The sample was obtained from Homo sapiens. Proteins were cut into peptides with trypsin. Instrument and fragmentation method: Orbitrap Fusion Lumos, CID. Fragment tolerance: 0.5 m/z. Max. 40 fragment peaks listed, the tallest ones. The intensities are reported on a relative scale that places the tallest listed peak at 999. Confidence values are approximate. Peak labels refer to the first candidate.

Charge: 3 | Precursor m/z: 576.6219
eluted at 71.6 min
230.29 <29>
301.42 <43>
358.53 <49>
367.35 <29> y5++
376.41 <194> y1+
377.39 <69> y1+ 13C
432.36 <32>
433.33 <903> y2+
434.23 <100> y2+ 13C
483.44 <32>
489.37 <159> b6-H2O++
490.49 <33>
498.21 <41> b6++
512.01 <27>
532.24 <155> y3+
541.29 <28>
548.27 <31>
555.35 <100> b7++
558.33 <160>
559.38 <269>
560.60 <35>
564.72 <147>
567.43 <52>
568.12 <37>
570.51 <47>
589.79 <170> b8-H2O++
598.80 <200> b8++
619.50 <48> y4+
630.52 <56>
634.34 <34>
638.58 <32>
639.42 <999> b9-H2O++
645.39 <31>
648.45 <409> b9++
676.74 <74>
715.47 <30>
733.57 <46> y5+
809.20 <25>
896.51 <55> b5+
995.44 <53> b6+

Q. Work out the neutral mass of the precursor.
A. Neutral mass = 3 × (m/z − 1.00728) = 1726.844 Da.

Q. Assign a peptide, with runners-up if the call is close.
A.
- (+229.16)-C(+45.99)DEWSVNSVGK(+229.16) (confidence 99%)